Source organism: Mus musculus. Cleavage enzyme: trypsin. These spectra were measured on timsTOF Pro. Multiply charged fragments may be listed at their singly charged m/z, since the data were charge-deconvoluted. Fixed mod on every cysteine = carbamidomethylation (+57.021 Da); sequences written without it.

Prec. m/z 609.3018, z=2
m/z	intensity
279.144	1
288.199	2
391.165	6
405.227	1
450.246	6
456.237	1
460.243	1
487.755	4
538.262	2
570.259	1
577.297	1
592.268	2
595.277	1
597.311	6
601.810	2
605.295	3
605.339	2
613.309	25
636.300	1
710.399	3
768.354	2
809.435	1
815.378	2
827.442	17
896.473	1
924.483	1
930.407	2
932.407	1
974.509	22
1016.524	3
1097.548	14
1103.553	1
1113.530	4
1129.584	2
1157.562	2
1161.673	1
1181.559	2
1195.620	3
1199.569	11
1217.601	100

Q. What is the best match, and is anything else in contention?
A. NEFK(hib)YFQR
How sure: highly likely

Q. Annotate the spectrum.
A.
  391.17 b3
  450.25 y3
  487.76 y6++
  577.30 a4
  605.30 b4
  613.31 y4
  768.35 b5
  827.44 y5
  974.51 y6
  1103.55 y7
  1217.60 prec